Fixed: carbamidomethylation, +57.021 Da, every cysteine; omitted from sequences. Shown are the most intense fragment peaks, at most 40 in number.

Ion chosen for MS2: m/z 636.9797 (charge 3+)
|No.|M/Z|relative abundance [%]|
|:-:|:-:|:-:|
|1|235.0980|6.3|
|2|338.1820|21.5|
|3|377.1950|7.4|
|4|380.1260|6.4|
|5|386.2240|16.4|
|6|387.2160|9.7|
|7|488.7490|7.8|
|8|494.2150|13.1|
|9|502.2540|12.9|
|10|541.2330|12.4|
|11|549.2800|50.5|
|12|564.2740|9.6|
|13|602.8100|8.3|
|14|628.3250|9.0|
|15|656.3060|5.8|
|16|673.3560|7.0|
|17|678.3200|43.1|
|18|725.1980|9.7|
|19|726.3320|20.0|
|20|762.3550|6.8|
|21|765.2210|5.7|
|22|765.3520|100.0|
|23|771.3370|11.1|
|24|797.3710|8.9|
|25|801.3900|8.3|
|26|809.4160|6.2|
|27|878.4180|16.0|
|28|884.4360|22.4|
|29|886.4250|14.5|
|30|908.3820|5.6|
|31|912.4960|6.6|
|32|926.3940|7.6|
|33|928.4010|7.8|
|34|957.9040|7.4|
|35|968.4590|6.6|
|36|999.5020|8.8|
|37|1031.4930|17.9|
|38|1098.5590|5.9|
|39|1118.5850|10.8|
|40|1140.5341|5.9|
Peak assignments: 549.28 is y4 | 678.32 is y5 +E | 765.35 is y6 +S | 1140.53 is y9 +DFL | 338.18 is b3 +LSH | 656.31 is b6 +NGF | 884.44 is b8 +ID | 1031.49 is b9 +F | 762.36 is b13(2+) | 564.27 is b10-NH3(2+)
Call: LSHNGFIDFLSEYPNR - near certain
Modified residues: none; Monoisotopic mass: 1907.9166 Da; From protein: WavE lipopolysaccharide synthesis (Fjoh_0346, A5FN41); Position in protein: 114-129; Organism: Flavobacterium johnsoniae; Observed mass: 1907.917 Da; Residues the ladder does not order: L1-H3, N4-F6, P14-R16

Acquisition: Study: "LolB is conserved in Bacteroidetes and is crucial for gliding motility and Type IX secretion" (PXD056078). The specimen is from Flavobacterium johnsoniae. The protein sample was treated with trypsin for digestion. The mass spectrometer was timsTOF Pro.